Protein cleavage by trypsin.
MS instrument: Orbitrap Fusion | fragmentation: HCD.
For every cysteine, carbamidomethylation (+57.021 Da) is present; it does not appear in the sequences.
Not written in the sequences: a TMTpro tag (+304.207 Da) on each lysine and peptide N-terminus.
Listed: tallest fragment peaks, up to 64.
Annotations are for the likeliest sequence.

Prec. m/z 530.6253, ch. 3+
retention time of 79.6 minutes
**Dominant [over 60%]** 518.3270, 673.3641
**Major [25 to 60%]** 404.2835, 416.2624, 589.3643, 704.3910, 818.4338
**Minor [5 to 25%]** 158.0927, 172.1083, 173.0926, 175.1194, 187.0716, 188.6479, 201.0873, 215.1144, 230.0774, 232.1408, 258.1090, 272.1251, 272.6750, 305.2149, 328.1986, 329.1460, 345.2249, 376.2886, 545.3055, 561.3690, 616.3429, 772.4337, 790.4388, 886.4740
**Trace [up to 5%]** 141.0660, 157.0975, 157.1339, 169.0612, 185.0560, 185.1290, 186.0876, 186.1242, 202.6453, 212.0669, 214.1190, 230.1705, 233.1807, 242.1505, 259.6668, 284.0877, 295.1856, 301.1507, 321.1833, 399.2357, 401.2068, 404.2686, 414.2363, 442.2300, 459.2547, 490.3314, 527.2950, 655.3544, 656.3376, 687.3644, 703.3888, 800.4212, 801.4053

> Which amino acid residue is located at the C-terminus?
That is arginine (R).

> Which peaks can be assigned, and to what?
175.12 is y1 | 232.14 is y2 | 345.22 is y3 | 416.26 is y4 | 545.31 is y5 | 616.34 is y6 | 673.36 is y7 | 772.43 is y8 | 886.47 is y9 | 404.28 is b1 | 518.33 is b2 | 589.36 is b3 | 704.39 is b4 | 818.43 is b5 | 158.09 is y1-NH3 | 215.11 is y2-NH3 | 328.20 is y3-NH3 | 399.24 is y4-NH3 | 527.30 is y5-H2O | 655.35 is y7-H2O | 656.34 is y7-NH3 | 687.36 is b4-NH3 | 800.42 is b5-H2O | 801.41 is b5-NH3 | 376.29 is a1 | 490.33 is a2 | 561.37 is a3 | 790.44 is a5 | 157.10 is internal VG | 157.13 is internal AL-CO | 173.09 is internal AE-CO | 185.13 is internal AL | 186.09 is internal NA | 186.12 is internal NV-CO | 187.07 is internal AD | 201.09 is internal AE | 214.12 is internal NV | 230.08 is internal DN | 242.15 is internal ALG | 258.11 is internal GAE | 272.13 is internal AEA | 329.15 is internal DNV | 305.21 is cleaved tag

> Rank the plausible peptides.
VNADNVGAEALGR (prob. 0.99)